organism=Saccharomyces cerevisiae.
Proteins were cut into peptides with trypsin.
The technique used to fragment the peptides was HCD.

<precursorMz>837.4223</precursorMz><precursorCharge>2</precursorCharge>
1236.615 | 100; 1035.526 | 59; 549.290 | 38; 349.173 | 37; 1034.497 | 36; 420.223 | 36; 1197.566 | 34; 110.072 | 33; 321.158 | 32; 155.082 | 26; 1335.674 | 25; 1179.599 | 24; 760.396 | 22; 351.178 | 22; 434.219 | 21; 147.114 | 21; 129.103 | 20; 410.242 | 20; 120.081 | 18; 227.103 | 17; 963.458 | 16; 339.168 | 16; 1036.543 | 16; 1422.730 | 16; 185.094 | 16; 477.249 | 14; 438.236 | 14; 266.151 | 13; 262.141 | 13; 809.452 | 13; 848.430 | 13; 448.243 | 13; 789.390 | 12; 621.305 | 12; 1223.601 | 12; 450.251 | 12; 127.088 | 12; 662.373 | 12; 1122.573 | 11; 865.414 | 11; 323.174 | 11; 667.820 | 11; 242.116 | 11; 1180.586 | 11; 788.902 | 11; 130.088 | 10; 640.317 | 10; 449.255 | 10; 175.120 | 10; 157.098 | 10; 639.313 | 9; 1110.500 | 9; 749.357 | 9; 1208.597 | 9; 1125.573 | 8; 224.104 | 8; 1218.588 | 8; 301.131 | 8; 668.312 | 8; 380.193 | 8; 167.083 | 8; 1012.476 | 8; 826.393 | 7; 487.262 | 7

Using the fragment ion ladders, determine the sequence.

Since the precursor at m/z 837.4223 has charge 2+, its neutral mass is 1672.830 Da.

Stepping through the y ions from the C-terminus, beginning from water plus a proton (19.018):
y1 147.114: +128.096 = K
y2 262.141: +115.027 = D
y3 349.173: +87.032 = S
y4 448.243: +99.070 = V
y5 549.290: +101.047 = T
y6 662.373: +113.083 = L/I
y7 809.452: +147.079 = F
y 1122.573: +313.121 = an unassigned stretch
y 1179.599: +57.026 = G
y 1236.615: +57.016 = G
y 1335.674: +99.059 = V
From: last y ion; to: whole peptide (MH+); difference: 338.16 = an unassigned stretch

b series, reading in from the N-terminus, initial value a proton (1.007):
b2 155.082: +154.075 = maybe G + P; order not shown
b4 339.168: +184.086 = maybe P + S; order not shown
b5 438.236: +99.068 = V
b 639.313: +201.077 = maybe N + S; order not shown
b 865.414: +226.101 = maybe E + P; order not shown
b 1012.476: +147.062 = F
b 1125.573: +113.097 = L/I

Between the cleavages of b 639.313 and y 1122.573, by the precursor mass: 87.04 = S

Sequence with mass gaps: <gap 154.075><gap 184.086>VGGS<gap 226.101>FLTVSDK. I and L are not distinguished.

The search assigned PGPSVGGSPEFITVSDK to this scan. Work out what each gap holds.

PG accounts for the 154.075 gap (calc. 154.074).
PS accounts for the 184.086 gap (calc. 184.085).
PE accounts for the 226.101 gap (calc. 226.095).
Its calculated mass is 1672.831 Da, and the precursor gives 1672.830.

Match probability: 99%
Identified fragments: y12 at 1236.615 | y5 at 549.290 | y3 at 349.173 | b5-H2O at 420.223 | b4-H2O at 321.158 | b2 at 155.082 | y13 at 1335.674 | y11 at 1179.599 | y15++ at 760.396 | y1 at 147.114 | y1-H2O at 129.103 | a5 at 410.242 | imm(F) at 120.081 | int PE at 227.103 | b4 at 339.168 | y14 at 1422.730 | int PS at 185.094 | b6-H2O at 477.249 | b5 at 438.236 | y2 at 262.141 | y7 at 809.452 | y4 at 448.243 | b8-H2O at 621.305 | a2 at 127.088 | y6 at 662.373 | y10 at 1122.573 | b10 at 865.414 | int GPS at 242.116 | y16++ at 788.902 | y1-NH3 at 130.088 | int VG at 157.098 | b8 at 639.313 | b13-H2O at 1208.597 | b12 at 1125.573 | int GPS-H2O at 224.104 | int PS-H2O at 167.083 | b11 at 1012.476